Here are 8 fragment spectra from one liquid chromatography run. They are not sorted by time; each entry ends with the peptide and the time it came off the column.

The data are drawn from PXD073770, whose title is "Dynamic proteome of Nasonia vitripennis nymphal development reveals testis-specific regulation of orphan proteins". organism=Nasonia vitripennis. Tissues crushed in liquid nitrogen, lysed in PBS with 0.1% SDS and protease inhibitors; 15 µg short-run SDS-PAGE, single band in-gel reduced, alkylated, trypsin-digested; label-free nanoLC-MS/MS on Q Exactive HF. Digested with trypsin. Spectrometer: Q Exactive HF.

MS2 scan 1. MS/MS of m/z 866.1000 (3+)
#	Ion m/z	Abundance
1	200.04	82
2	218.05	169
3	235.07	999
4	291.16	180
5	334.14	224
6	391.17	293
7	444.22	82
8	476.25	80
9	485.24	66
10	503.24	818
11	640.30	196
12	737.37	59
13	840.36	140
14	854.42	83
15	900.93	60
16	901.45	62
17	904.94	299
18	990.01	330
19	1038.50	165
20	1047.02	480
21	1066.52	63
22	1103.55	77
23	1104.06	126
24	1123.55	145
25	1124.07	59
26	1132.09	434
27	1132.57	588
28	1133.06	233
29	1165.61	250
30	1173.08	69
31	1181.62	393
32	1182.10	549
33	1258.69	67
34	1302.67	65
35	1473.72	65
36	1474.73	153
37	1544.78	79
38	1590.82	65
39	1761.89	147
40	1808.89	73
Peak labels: 291.16 -> y3, 503.24 -> y5, 640.30 -> y6, 1165.61 -> y11, 1302.67 -> y12, 1473.72 -> y14, 737.37 -> y14^2+, 1544.78 -> y15, 854.42 -> y16^2+, 1808.89 -> y17, 904.94 -> y17^2+, 990.01 -> y19^2+, 1047.02 -> y20^2+, 1103.55 -> y21^2+, 1132.09 -> y22^2+, 1181.62 -> y23^2+, 235.07 -> b2, 334.14 -> b3, 391.17 -> b4, 1123.55 -> b11, 485.24 -> y5-H2O, 1038.50 -> b20-H2O^2+, 1173.08 -> b23-H2O^2+
Top candidate: SM(ox)VGINGITYAGNHGLEILHPDGSK
Estimated probability: 99%
Elution time: 63.1 minutes

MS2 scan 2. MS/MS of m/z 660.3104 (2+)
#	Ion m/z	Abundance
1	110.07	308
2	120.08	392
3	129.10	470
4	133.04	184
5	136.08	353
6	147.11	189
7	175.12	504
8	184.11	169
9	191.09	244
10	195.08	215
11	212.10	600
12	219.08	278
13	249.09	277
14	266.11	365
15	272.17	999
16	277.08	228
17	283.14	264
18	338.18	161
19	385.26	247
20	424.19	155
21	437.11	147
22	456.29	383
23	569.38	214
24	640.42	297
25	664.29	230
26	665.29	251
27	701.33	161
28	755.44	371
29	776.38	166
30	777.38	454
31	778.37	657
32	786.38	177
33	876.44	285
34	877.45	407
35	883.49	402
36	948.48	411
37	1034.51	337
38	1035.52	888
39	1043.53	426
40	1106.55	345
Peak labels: 175.12 -> y1, 272.17 -> y2, 385.26 -> y3, 456.29 -> y4, 569.38 -> y5, 640.42 -> y6, 755.44 -> y7, 883.49 -> y8, 1043.53 -> y9, 277.08 -> b2, 437.11 -> b3, 249.09 -> a2, 133.04 -> imm. C(cam)
Top candidate: M(ox)EC(cam)QDALAIPR
Estimated probability: 99%
Elution time: 44.4 minutes

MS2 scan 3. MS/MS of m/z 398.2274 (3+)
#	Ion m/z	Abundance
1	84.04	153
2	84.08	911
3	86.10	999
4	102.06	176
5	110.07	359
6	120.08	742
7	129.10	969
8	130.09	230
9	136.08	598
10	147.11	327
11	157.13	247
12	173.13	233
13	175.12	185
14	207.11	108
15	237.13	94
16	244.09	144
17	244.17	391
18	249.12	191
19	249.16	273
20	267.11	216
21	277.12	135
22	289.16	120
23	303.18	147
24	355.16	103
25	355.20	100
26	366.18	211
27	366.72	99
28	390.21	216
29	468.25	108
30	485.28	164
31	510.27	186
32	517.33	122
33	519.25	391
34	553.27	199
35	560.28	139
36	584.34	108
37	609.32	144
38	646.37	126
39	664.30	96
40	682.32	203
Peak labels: 147.11 -> y1, 244.17 -> y2, 510.27 -> y4, 609.32 -> y5, 485.28 -> b4, 584.34 -> b5, 129.10 -> y1-H2O, 130.09 -> y1-NH3, 355.20 -> y3-H2O, 355.16 -> b3-NH3, 468.25 -> b4-NH3, 366.18 -> internal-VHE, 84.04 -> imm. E-H2O, 84.08 -> imm. K-NH3, 86.10 -> imm. L/I, 102.06 -> imm. E, 110.07 -> imm. H
Top candidate: KDQIVVHEPK
Estimated probability: 99%
Probably co-isolated: KGSQIEYTGGR, charge 3, m/z 399.21; its peaks: 175.12 -> y1, 289.16 -> y3, 390.21 -> y4, 553.27 -> y5, 682.32 -> y6
Elution time: 15.2 minutes

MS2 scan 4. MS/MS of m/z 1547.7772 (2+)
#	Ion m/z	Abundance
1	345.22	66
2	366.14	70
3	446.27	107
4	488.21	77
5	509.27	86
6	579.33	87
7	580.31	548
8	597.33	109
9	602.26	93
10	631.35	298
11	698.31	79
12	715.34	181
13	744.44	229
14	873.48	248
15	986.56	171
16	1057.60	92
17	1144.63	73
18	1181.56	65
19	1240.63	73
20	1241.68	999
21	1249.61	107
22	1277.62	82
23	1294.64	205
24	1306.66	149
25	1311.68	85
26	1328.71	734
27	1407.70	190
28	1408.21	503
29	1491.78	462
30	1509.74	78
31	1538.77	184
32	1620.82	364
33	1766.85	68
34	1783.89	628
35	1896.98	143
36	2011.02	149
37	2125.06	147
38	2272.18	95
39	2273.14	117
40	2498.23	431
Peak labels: 345.22 -> y3, 446.27 -> y4, 631.35 -> y6, 744.44 -> y7, 873.48 -> y8, 986.56 -> y9, 1057.60 -> y10, 1144.63 -> y11, 1241.68 -> y12, 1328.71 -> y13, 1491.78 -> y14, 1620.82 -> y15, 1783.89 -> y16, 1896.98 -> y17, 2011.02 -> y18, 2125.06 -> y19, 2498.23 -> y22, 1249.61 -> y22^2+, 597.33 -> b6, 1311.68 -> b12, 1766.85 -> b15, 509.27 -> b5-NH3, 579.33 -> b6-H2O, 580.31 -> b6-NH3, 1181.56 -> b11-NH3, 1294.64 -> b12-NH3, 1538.77 -> precursor-H2O^2+, 488.21 -> internal-PEFN, 602.26 -> internal-PEFNN, 715.34 -> internal-PEFNNI
Top candidate: QLLGNAPEFNNIYEYSPSALELGQTAVR
Estimated probability: 99%
Elution time: 84.2 minutes

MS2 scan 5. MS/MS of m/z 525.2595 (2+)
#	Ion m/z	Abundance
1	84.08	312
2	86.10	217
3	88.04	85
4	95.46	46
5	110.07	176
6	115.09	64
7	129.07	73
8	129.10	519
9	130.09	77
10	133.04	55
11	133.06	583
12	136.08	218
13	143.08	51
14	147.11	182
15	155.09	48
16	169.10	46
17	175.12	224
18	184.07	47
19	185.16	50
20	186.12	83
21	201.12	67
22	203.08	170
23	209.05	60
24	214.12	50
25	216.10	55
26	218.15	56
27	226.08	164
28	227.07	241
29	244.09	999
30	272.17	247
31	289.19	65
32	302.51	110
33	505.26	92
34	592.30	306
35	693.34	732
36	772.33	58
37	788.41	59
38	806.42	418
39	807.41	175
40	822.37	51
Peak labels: 147.11 -> y1, 218.15 -> y2, 289.19 -> y3, 505.26 -> y5, 592.30 -> y6, 693.34 -> y7, 806.42 -> y8, 244.09 -> b2, 129.10 -> y1-H2O, 130.09 -> y1-NH3, 201.12 -> y2-NH3, 788.41 -> y8-H2O, 226.08 -> b2-H2O, 227.07 -> b2-NH3, 88.04 -> a1, 216.10 -> a2, 115.09 -> internal-AA-CO, 143.08 -> internal-AA, 84.08 -> imm. K-NH3, 86.10 -> imm. L/I
Top candidate: DQLTSSEAAK
Estimated probability: 99%
Elution time: 16.3 minutes

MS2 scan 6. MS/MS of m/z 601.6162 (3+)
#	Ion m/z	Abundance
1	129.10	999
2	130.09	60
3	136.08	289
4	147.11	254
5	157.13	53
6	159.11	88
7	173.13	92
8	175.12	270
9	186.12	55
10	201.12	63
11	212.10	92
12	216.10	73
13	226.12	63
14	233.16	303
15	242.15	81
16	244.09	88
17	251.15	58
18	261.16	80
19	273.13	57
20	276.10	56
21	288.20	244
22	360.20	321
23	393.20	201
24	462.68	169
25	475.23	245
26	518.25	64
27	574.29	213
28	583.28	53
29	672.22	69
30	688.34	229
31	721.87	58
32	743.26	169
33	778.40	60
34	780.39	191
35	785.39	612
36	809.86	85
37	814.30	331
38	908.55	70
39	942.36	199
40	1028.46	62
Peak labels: 175.12 -> y1, 360.20 -> y3, 475.23 -> y4, 574.29 -> y5, 688.34 -> y6, 785.39 -> y7, 393.20 -> y7^2+, 1028.46 -> y9, 201.12 -> b2, 173.13 -> a2, 216.10 -> internal-SAG, 276.10 -> internal-GAM(ox)
Top candidate: LSAGAM(ox)VENEPNVDGQR
Estimated probability: 99%
Elution time: 34.4 minutes

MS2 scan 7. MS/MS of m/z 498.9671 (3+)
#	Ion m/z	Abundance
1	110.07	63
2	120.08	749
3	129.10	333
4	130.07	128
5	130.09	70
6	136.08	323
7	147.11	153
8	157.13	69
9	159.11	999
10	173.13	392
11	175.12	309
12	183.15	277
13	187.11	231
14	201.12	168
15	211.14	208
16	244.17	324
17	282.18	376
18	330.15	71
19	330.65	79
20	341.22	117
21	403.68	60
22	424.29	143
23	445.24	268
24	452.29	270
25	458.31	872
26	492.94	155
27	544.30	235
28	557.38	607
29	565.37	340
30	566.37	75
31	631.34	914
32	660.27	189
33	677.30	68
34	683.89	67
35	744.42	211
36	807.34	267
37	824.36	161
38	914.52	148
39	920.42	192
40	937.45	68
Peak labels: 147.11 -> y1, 244.17 -> y2, 445.24 -> y4, 544.30 -> y5, 631.34 -> y6, 744.42 -> y7, 914.52 -> y9, 187.11 -> b2, 129.10 -> y1-H2O, 130.09 -> y1-NH3, 159.11 -> a2, 282.18 -> internal-PLA, 452.29 -> internal-PLALG, 565.37 -> internal-PLALGL
Top candidate: SVPLALGLISVSNPK
Estimated probability: 99%
Probably co-isolated: QNYRDFLVGLLR, charge 3, m/z 498.61; its peaks: 175.12 -> y1, 458.31 -> y4, 557.38 -> y5, 677.30 -> b5, 824.36 -> b6, 937.45 -> b7
Elution time: 81.1 minutes

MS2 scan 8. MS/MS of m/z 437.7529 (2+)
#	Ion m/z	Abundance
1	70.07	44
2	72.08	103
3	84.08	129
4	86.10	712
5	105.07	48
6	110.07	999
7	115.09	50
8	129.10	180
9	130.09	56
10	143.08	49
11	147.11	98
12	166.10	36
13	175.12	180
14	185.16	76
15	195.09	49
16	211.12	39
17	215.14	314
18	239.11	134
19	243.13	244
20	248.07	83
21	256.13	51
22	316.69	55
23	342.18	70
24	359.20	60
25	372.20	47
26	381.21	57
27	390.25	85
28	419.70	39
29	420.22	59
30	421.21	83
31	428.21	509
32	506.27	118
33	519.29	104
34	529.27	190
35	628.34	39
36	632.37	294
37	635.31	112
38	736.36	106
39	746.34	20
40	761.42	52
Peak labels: 175.12 -> y1, 390.25 -> y3, 519.29 -> y4, 632.37 -> y5, 316.69 -> y5^2+, 761.42 -> y6, 381.21 -> y6^2+, 243.13 -> b2, 372.20 -> y6-H2O^2+, 215.14 -> a2, 84.08 -> imm. K-NH3, 86.10 -> imm. L/I
Top candidate: IELESKR
Estimated probability: 95%
Probably co-isolated: HTEFPSR, charge 2, m/z 437.21; its peaks: 239.11 -> b2, 359.20 -> y3, 506.27 -> y4, 635.31 -> y5, 736.36 -> y6
Elution time: 14.3 minutes